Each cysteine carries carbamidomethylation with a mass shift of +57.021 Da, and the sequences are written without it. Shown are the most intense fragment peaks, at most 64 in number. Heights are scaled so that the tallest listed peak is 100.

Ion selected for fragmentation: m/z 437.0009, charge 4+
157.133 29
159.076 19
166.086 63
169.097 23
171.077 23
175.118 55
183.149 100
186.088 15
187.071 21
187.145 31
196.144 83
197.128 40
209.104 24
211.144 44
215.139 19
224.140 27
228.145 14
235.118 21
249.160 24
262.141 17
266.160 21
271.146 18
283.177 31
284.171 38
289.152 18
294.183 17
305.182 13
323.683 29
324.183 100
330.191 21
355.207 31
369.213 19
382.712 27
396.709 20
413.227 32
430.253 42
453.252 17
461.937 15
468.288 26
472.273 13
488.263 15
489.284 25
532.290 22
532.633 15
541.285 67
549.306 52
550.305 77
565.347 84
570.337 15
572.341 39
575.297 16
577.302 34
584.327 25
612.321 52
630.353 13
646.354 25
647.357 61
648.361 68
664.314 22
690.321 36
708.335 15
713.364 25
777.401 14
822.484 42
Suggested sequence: RAQGQATPLTGVPIAHK
Reliability: confident
Mods: none
Elemental formula: C76H129N25O22
Monoisotopic mass: 1743.9744 Da
Precursor mass error: +0.1 ppm
Cleavages seen: 10 of 16
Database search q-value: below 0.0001
Protein match: Glutamyl-tRNA(Gln) amidotransferase subunit A (gatA, Q1LSE1)
Protein positions: 64-80
Neutral mass: 1743.974 Da
Residues whose order the peaks leave open: R1-A2, Q3-G4, P8-L9, T10-V12, H16-K17
What each peak is: 565.35 y(5); 541.29 b(5); 612.32 b(6); 822.48 y(8); 284.17 y(2); 413.23 b(4); 355.21 y(3); 283.18 y(5)^2; 468.29 y(4); 584.33 a(6); 713.36 b(7); 532.29 b(11)-H2O^2; 266.16 y(2)-H2O; 396.71 b(8)-H2O^2; 369.21 int. PLTG; 271.15 b(5)^2; 453.25 b(9)-H2O^2; 262.14 b(5)-H2O^2; 228.15 b(2); 630.35 b(13)-H2O^2

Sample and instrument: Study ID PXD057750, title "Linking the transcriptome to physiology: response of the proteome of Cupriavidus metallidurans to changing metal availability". Organism(s): Cupriavidus metallidurans CH34. Digestion protease: trypsin. Instrument = Orbitrap Exploris 480; fragmentation = HCD.